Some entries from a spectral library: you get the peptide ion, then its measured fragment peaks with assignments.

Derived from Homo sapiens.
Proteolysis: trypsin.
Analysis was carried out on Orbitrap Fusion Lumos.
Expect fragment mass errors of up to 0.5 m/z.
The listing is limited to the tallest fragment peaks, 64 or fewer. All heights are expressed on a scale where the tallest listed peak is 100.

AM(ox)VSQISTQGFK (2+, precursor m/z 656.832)
[120.16]=7.9 "immonium F"
[127.10]=8.7
[129.12]=30.2 "y(1)-H2O+"
[138.12]=77.1
[147.19]=12.3 "y(1)+"
[155.13]=16.3
[159.02]=6.0
[187.15]=7.7
[201.25]=6.5 "b(2)-H2O+"
[202.09]=30.4
[203.10]=6.6
[216.18]=9.6
[219.10]=100.0 "b(2)+"
[220.11]=6.5
[226.15]=8.7
[242.25]=7.2
[244.12]=7.3
[254.19]=6.9
[275.27]=8.5
[313.14]=5.4
[318.22]=19.2 "b(3)+"
[329.20]=5.9
[351.25]=17.8 "y(3)+"
[355.21]=7.7
[374.27]=6.4
[405.28]=6.8 "b(4)+"
[426.28]=5.2
[450.80]=5.5
[460.42]=6.8
[462.30]=8.9 "y(4)-NH3+"
[474.32]=5.4
[479.38]=8.8 "y(4)+"
[482.32]=5.8
[483.65]=5.5
[501.42]=8.7
[539.22]=5.9
[580.43]=13.2 "y(5)+"
[581.40]=6.3 "y(5)+ iso1"
[588.98]=6.8
[602.54]=7.3
[625.42]=7.6
[639.39]=12.1
[649.18]=7.8
[667.44]=37.1 "y(6)+"
[668.51]=15.8 "y(6)+ iso1"
[689.51]=5.3
[700.35]=5.2
[763.48]=5.3 "y(7)-NH3+"
[768.00]=6.9
[780.61]=25.5 "y(7)+"
[781.55]=11.8 "y(7)+ iso1"
[818.42]=6.0
[891.66]=11.2
[892.62]=7.2
[908.57]=17.2 "y(8)+"
[909.61]=9.8 "y(8)+ iso1"
[932.50]=5.3
[978.62]=6.3 "y(9)-NH3+"
[995.63]=41.0 "y(9)+"
[996.58]=35.6
[997.63]=11.3
[1094.76]=30.2 "y(10)+"
[1095.76]=22.5 "y(10)+ iso1"
[1096.75]=6.3
Match probability: 99%

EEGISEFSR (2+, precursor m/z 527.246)
[102.13]=13.9 "a(1)+"
[110.15]=12.3
[120.14]=6.6 "immonium F"
[129.12]=28.4
[130.13]=13.6
[140.35]=5.3
[143.14]=42.9
[147.09]=21.3
[155.04]=11.0
[157.08]=6.4
[159.02]=7.6
[167.02]=6.3
[169.08]=4.5
[171.07]=4.6
[173.11]=10.6
[175.19]=14.6 "y(1)+"
[183.11]=14.9
[187.13]=5.4
[195.15]=10.9
[201.15]=15.7
[213.10]=6.1
[231.12]=26.3 "a(2)+"
[235.26]=6.2
[241.13]=16.4 "b(2)-H2O+"
[242.01]=5.6
[244.14]=5.5 "y(2)-H2O+"
[259.09]=10.7 "b(2)+"
[260.16]=13.6
[268.17]=12.0
[272.20]=19.4
[298.20]=9.5 "b(3)-H2O+"
[316.23]=10.6 "b(3)+"
[320.86]=6.8
[353.21]=8.4
[365.26]=8.8
[381.20]=11.1
[383.29]=31.0
[404.12]=6.1
[409.31]=28.1 "y(3)+"
[410.31]=10.6 "y(3)+ iso1"
[413.13]=7.9
[414.24]=9.0
[458.63]=8.5
[466.21]=6.3
[491.18]=6.6
[509.24]=37.0
[510.07]=7.4
[538.36]=14.7 "y(4)+"
[539.36]=8.8
[547.35]=6.4
[575.98]=10.2
[603.83]=10.8
[607.35]=6.8 "y(5)-H2O+"
[608.23]=5.1
[625.38]=100.0 "y(5)+"
[626.37]=27.1 "y(5)+ iso1"
[640.53]=30.5
[641.58]=4.9
[738.45]=8.0 "y(6)+"
[775.33]=7.9
[778.58]=5.0
[795.55]=41.1 "y(7)+"
[796.51]=11.6 "y(7)+ iso1"
[824.57]=7.9
Match probability: 99%